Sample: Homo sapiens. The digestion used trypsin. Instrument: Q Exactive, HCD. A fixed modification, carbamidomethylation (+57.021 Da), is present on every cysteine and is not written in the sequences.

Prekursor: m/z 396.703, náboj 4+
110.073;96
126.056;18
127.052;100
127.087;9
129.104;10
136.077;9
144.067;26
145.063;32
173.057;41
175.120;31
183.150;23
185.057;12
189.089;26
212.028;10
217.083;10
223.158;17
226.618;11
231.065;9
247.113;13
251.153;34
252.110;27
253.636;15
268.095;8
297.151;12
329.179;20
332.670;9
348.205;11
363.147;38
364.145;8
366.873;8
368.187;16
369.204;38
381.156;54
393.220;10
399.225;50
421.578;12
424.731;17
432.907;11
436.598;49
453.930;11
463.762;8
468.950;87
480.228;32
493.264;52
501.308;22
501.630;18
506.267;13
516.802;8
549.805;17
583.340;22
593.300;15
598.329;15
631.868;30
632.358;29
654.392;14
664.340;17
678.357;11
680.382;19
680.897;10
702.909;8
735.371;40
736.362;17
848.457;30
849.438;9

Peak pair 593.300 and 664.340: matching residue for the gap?
A difference of 71.040 is observed; it matches alanine (A), residue mass 71.037.

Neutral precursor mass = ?
1582.783 Da, obtained as 4 × (m/z − 1.00728).

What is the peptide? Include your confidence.
* GDDTPLHLAASHGHR 99%

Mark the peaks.
y1 (175.12); y3 (369.20); y4 (506.27); y4(2+) (253.64); y5 (593.30); y5(2+) (297.15); y6 (664.34); y6(2+) (332.67); y7 (735.37); y7(2+) (368.19); y8 (848.46); y8(2+) (424.73); y9(2+) (493.26); y9(3+) (329.18); y10(2+) (549.81); y10(3+) (366.87); y11(2+) (598.33); y11(3+) (399.23); y12(3+) (432.91); b2 (173.06); a2 (145.06); internal PLH (348.21); H immonium (110.07)

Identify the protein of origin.
Scaffold protein ILK (ILK, Q13418), residues 66 to 80.

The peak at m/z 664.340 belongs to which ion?
It is y6 at m/z 664.340: the last 6 residues (ASHGHR), charge 1+.

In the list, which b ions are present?
b2.

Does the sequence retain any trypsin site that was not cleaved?
No missed sites.